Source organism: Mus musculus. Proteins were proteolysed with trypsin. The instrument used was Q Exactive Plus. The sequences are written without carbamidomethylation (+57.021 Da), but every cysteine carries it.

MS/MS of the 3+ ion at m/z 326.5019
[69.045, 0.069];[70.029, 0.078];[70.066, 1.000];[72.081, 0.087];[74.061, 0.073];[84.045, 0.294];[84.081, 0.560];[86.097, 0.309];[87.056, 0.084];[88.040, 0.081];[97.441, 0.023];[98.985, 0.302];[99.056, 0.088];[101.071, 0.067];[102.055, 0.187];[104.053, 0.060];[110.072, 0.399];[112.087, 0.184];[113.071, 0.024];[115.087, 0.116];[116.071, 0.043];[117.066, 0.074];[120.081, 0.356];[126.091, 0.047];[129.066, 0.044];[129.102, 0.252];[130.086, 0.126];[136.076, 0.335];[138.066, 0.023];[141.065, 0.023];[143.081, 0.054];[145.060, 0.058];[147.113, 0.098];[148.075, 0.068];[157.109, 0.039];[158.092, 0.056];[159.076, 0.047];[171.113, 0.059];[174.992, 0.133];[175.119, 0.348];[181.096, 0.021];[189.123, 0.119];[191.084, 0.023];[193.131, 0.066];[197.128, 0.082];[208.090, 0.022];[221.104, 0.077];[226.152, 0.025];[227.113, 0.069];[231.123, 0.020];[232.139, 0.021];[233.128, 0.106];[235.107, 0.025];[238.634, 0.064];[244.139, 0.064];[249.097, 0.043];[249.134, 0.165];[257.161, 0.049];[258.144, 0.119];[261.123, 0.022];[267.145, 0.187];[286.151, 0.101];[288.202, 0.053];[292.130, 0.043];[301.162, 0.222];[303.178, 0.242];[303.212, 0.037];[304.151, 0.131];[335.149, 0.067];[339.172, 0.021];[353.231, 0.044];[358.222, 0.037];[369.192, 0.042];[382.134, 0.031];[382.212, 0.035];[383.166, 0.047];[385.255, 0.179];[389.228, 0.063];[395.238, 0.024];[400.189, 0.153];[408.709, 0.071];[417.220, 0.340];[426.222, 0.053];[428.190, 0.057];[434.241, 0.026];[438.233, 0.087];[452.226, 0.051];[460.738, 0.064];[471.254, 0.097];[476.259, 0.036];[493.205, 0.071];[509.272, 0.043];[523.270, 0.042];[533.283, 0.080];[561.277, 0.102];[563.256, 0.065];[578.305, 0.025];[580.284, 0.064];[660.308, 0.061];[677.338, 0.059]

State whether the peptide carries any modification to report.
No, there is none to report.

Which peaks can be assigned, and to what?
y1 = 175.119 | y2 = 303.178 | y3 = 417.220 | y4 = 580.284 | y5 = 677.338 | y5^2+ = 339.172 | y7^2+ = 460.738 | b2 = 145.060 | b3 = 301.162 | b5 = 561.277 | y1-18 = 157.109 | y1-17 = 158.092 | y2-17 = 286.151 | y4-17 = 563.256 | y5-17 = 660.308 | y6-17^2+ = 408.709 | y7-17^2+ = 452.226 | a2 = 117.066 | a5 = 533.283 | imm(P) = 70.066 | imm(Q-17) = 84.045 | imm(N) = 87.056 | imm(Q) = 101.071 | imm(R-17) = 112.087 | imm(Y) = 136.076

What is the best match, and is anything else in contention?
GSRPYNQR, 99%

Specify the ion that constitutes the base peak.
m/z: 70.066 | Ion: imm(P) | Description: the immonium ion of proline